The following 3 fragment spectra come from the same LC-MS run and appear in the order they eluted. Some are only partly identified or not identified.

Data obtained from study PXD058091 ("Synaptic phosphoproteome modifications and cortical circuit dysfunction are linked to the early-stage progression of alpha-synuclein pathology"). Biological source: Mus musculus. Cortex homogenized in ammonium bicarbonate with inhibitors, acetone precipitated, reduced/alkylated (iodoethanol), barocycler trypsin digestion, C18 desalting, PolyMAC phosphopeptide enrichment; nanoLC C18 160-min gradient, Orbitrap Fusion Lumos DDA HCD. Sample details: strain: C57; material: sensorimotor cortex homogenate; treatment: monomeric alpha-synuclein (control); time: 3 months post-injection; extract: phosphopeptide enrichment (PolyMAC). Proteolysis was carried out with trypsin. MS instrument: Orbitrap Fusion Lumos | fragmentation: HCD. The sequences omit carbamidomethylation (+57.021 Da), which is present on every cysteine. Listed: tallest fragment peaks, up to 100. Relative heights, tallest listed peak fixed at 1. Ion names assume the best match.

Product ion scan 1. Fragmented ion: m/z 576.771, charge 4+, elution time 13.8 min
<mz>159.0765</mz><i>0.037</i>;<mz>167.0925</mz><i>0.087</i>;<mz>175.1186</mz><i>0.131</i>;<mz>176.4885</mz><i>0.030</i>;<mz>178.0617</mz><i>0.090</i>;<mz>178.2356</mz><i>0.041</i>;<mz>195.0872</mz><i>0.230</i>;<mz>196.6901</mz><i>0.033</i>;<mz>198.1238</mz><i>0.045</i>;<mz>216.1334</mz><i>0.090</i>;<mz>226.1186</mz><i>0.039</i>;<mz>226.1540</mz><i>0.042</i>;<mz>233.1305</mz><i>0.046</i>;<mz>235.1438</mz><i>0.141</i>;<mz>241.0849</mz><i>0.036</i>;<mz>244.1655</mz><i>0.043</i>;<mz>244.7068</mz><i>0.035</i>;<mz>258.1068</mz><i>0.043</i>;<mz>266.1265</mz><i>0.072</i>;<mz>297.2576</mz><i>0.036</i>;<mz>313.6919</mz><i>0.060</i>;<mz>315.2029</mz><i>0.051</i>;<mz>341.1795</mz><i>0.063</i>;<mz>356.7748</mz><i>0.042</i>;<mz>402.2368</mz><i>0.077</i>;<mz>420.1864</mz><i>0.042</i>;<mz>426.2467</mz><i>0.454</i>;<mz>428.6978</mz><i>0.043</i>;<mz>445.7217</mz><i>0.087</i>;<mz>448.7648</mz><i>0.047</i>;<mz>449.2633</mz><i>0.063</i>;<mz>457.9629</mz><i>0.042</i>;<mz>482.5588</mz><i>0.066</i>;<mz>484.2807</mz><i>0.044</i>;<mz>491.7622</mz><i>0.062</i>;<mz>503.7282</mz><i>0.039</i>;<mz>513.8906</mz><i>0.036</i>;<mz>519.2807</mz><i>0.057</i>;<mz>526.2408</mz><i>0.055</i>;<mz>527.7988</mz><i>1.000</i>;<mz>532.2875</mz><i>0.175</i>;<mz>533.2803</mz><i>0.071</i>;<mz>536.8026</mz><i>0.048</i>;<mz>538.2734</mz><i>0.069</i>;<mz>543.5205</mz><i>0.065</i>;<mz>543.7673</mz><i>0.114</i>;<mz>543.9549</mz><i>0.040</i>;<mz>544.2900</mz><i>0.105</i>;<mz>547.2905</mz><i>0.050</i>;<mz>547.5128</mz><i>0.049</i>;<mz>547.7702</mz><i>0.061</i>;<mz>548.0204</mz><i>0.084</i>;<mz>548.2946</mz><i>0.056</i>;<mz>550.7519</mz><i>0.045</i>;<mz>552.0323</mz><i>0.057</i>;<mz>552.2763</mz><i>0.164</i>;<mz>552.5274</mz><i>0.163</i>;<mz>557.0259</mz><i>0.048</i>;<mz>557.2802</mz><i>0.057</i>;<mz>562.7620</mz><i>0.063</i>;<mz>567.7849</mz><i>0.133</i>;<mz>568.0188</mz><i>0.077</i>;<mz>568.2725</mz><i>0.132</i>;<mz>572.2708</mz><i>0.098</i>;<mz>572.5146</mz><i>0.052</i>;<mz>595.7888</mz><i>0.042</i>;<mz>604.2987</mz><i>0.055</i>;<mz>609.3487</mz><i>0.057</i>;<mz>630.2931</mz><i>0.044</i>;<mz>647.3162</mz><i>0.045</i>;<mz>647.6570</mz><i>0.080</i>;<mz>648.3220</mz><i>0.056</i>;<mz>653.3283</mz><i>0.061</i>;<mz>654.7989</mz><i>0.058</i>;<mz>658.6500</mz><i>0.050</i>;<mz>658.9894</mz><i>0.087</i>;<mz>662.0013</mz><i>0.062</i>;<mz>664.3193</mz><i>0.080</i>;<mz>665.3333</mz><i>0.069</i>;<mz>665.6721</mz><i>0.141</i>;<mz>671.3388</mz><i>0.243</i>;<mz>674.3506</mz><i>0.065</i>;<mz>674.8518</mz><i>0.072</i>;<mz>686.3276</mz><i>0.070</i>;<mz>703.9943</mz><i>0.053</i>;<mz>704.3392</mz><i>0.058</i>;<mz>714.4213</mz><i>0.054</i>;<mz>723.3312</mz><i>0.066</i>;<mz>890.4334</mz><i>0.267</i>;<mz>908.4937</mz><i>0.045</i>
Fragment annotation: 426.2467 (y8^2) | 890.4334 (b9) | 195.0872 (b2) | 532.2875 (y10^2) | 552.2763 (prec-H3PO4^4) | 552.5274 (prec-H3PO4^4 13C) | 175.1186 (y1) | 572.2708 (prec-H2O^4) | 167.0925 (a2) | 445.7217 (b9^2) | 664.3193 (b7) | 266.1265 (b3) | 313.6919 (y5^2) | 609.3487 (y5-NH3) | 703.9943 (y20^3) | 572.5146 (prec-NH3^4) | 226.1186 (int GPA)
First choice: GHAGGQRPEPSS(+79.97)PDGPAPPTRR
ID confidence: 0.70
Runners-up: GHAGGQRPEPS(+79.97)SPDGPAPPTRR, probability 0.20
These differ only in where the modification sits.
Source protein: GTP-binding protein REM 2 (Rem2, Q8VEL9)

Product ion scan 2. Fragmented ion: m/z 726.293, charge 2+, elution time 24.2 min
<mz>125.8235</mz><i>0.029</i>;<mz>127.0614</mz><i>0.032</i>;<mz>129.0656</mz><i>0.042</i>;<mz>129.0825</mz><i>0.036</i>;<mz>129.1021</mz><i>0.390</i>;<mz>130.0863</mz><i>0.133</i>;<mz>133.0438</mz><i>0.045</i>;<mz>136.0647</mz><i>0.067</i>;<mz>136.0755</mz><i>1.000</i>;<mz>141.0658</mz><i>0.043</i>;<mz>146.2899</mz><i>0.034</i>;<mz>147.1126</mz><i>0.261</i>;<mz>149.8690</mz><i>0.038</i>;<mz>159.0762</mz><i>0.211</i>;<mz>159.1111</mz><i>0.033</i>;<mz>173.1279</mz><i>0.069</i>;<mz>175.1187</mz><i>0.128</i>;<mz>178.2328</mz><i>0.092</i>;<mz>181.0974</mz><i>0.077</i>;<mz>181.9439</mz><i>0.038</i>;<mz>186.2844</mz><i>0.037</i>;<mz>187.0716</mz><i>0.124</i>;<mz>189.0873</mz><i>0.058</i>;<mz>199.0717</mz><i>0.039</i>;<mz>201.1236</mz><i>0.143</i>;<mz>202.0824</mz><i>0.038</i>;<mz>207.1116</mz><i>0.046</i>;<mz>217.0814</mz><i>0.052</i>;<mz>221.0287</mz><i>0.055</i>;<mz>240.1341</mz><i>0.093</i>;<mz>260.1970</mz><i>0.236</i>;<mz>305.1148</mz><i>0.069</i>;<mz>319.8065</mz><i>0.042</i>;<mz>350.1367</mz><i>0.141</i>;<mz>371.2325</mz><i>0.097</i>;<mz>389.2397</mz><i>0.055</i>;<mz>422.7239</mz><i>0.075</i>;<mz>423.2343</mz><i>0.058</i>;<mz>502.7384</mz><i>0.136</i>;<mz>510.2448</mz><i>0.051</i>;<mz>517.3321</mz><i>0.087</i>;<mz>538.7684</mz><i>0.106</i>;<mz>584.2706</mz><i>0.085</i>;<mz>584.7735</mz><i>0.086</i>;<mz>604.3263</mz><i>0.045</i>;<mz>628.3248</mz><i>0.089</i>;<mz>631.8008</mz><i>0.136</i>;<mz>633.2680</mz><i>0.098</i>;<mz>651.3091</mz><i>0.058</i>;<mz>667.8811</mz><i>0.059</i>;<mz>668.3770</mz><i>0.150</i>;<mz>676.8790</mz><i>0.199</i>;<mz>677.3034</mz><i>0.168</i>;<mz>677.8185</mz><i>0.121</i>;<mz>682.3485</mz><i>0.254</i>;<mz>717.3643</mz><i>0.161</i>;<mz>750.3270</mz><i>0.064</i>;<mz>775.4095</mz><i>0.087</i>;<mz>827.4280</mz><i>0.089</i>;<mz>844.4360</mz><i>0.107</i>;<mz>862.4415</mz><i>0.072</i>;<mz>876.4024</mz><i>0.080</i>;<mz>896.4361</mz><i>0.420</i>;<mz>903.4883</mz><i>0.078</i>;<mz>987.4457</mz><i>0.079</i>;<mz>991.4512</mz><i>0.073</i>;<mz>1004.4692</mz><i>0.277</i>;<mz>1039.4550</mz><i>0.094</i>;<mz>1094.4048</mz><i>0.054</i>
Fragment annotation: 136.0755 (immonium Y) | 129.1021 (y1-H2O) | 1004.4692 (y8-H3PO4) | 147.1126 (y1) | 260.1970 (y2) | 159.0762 (a2) | 677.3034 (prec-H3PO4^2) | 350.1367 (b3) | 502.7384 (y8-H3PO4^2) | 130.0863 (y1-NH3) | 187.0716 (b2) | 844.4360 (y7-H3PO4) | 633.2680 (y9^2) | 371.2325 (y3-H2O) | 517.3321 (y4) | 775.4095 (y6) | 584.7735 (y9-H3PO4^2 13C) | 584.2706 (y9-H3PO4^2) | 422.7239 (y7-H3PO4^2) | 389.2397 (y3) | 1094.4048 (b9-H3PO4) | 133.0438 (immonium C(cam))
First choice: DAYCS(+79.97)EEKELK
ID confidence: 0.99
Runners-up: none found
Mods: phosphorylation on S5
Calculated monoisotopic mass: 1450.5687 Da
Source protein: Microtubule-associated protein 1B (Map1b, P14873)

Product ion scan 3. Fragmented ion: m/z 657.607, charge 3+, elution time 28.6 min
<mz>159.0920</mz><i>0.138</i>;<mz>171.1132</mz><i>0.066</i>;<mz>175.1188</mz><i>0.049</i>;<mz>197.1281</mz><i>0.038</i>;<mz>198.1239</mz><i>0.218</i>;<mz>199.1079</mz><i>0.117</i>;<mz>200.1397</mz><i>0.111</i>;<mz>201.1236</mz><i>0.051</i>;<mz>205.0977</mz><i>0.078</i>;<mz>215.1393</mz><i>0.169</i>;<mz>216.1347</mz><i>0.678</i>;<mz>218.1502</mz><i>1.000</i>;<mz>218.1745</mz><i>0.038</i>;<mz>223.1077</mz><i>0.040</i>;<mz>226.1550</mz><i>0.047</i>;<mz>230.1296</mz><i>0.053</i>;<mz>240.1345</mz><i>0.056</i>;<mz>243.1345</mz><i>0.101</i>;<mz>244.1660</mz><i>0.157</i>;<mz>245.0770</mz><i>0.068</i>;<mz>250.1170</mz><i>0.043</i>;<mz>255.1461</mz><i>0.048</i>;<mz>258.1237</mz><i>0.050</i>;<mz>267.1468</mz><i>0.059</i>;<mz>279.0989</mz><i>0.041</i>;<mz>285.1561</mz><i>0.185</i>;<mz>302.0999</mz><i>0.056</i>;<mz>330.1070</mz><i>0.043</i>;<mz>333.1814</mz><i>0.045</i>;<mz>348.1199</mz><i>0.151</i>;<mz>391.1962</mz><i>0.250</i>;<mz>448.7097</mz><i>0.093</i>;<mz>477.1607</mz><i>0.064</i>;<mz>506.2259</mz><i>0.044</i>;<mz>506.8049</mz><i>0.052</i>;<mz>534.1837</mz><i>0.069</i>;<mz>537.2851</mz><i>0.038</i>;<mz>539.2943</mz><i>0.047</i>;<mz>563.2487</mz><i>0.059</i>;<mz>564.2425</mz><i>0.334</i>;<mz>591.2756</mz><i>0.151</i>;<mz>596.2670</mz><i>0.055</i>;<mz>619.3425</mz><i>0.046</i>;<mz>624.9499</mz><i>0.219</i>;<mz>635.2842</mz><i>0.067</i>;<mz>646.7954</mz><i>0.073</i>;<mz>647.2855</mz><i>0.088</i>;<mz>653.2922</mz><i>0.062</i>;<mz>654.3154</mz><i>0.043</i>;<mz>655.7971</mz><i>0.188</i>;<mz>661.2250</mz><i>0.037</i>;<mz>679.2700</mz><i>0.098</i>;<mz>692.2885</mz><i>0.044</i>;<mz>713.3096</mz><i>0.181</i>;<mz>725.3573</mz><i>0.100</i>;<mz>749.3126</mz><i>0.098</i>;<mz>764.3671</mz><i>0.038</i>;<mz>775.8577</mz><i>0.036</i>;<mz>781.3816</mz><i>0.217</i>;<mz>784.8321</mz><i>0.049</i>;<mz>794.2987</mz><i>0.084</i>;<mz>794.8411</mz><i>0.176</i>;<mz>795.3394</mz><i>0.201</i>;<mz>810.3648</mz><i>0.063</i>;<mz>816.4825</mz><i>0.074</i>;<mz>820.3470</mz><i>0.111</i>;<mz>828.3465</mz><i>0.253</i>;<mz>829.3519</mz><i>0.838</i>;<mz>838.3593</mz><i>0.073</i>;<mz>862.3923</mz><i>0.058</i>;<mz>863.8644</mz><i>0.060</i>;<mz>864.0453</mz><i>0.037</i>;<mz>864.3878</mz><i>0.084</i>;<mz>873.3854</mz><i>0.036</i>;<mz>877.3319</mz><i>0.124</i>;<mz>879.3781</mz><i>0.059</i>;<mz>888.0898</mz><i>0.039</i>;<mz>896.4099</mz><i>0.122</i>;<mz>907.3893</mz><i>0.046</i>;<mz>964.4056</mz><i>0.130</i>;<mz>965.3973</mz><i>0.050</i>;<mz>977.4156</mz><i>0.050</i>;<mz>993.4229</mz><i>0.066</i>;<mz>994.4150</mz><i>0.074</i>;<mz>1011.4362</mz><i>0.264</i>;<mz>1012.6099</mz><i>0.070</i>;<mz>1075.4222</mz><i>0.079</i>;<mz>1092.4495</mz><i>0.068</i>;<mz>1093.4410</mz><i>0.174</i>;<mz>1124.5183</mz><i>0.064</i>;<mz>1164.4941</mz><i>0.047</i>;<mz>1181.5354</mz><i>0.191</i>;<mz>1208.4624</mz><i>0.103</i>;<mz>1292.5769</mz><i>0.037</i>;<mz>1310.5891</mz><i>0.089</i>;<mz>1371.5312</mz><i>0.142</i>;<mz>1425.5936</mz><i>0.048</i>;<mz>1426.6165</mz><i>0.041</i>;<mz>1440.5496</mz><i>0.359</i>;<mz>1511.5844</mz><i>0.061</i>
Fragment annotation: 218.1502 (y2) | 829.3519 (y14-H3PO4^2) | 216.1347 (b2) | 564.2425 (int DYRE) | 1011.4362 (y8) | 828.3465 (b14-H3PO4^2) | 391.1962 (y6^2) | 624.9499 (prec-H3PO4^3) | 198.1239 (b2-H2O) | 781.3816 (y6) | 795.3394 (y13^2 13C) | 1181.5354 (y10) | 655.7971 (y11^2) | 285.1561 (b3-H3PO4) | 713.3096 (y12^2) | 794.8411 (y13^2) | 591.2756 (y10^2) | 877.3319 (b14^2) | 896.4099 (y7) | 199.1079 (b2-NH3) | 200.1397 (y2-H2O) | 749.3126 (b7-H3PO4) | 448.7097 (y7^2) | 1310.5891 (y11) | 647.2855 (y11-NH3^2) | 994.4150 (y8-NH3) | 646.7954 (y11-H2O^2) | 245.0770 (int DE) | 1092.4495 (b10-H3PO4) | 171.1132 (int GL) | 993.4229 (y8-H2O) | 1124.5183 (y9) | 863.8644 (b15-H3PO4^2) | 563.2487 (b5-H3PO4) | 879.3781 (y7-NH3) | 862.3923 (b8-H3PO4) | 302.0999 (int DEG) | 201.1236 (y2-NH3) | 977.4156 (b9-H3PO4) | 333.1814 (y3) | 692.2885 (b6-H3PO4) | 506.2259 (y8^2) | 279.0989 (int YD) | 764.3671 (y6-NH3) | 661.2250 (b5) | 1292.5769 (y11-H2O)
First choice: SKS(+79.97)YDEGLDDYREDAK
ID confidence: 0.90
Runners-up: S(+79.97)KSYDEGLDDYREDAK, probability 0.05
These differ only in where the modification sits.
Mods: phosphorylation on S3
Calculated monoisotopic mass: 1969.7942 Da
Source protein: Rho GTPase-activating protein 21 (Arhgap21, Q6DFV3)